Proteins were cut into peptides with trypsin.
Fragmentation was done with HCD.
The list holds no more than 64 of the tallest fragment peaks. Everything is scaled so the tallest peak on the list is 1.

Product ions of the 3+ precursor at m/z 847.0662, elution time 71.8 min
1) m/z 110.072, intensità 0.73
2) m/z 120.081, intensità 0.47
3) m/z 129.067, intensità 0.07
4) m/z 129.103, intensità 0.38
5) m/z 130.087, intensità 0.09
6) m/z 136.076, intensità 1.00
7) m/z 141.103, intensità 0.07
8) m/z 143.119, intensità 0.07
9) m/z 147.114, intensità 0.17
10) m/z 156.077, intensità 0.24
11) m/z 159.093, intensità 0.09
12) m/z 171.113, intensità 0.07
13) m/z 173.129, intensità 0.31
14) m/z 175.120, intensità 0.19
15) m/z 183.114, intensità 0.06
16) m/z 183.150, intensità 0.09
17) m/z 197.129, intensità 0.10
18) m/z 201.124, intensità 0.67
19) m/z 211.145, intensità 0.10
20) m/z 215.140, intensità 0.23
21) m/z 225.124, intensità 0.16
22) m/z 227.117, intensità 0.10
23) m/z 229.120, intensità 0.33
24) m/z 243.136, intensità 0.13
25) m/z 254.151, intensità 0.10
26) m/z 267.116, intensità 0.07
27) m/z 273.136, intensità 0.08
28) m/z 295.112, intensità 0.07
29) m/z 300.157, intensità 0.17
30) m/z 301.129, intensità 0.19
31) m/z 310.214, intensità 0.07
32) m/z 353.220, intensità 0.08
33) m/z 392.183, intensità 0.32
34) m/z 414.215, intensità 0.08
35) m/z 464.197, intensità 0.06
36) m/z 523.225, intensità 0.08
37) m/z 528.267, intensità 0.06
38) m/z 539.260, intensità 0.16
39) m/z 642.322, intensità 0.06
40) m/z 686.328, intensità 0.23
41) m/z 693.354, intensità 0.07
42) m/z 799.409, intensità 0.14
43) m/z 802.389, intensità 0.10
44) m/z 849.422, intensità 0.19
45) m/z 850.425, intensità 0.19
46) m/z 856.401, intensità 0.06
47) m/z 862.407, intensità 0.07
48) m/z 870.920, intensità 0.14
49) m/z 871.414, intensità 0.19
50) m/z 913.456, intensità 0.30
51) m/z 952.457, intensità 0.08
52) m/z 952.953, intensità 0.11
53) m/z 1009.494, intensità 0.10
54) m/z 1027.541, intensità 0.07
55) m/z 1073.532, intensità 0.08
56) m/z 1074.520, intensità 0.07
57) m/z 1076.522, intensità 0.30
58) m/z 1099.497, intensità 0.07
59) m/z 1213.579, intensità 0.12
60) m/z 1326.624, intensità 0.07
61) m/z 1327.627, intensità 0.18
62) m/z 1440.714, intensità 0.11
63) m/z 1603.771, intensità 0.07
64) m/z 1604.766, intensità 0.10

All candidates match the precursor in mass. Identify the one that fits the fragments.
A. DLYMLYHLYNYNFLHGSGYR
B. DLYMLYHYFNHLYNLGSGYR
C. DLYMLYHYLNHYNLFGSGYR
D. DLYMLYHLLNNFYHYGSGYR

Option C: DLYMLYHYLNHYNLFGSGYR. Matched b and y ions: 13 for A, 12 for B, 19 for C and 10 for D.

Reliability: confident
Fragment annotation: 136.076 = Y immonium, 110.072 = H immonium, 201.124 = a2, 120.081 = F immonium, 229.120 = b2, 392.183 = b3, 913.456 = y8, 1076.522 = y9, 686.328 = y6, 175.120 = y1, 301.129 = int YH, 1327.627 = y11, 539.260 = y5, 870.920 = y14²⁺, 799.409 = y7, 1213.579 = y10, 1440.714 = y12, 952.953 = y15²⁺ isotope, 802.389 = y13²⁺, 1604.766 = y13 isotope, 273.136 = int YH-CO, 952.457 = y15²⁺, 414.215 = int LYH, 523.225 = b4, 1603.771 = y13, 1326.624 = b10, 295.112 = int YM, 1074.520 = y17²⁺, 1099.497 = b8, 862.407 = y14-NH3²⁺, 267.116 = int YM-CO, 464.197 = int YHY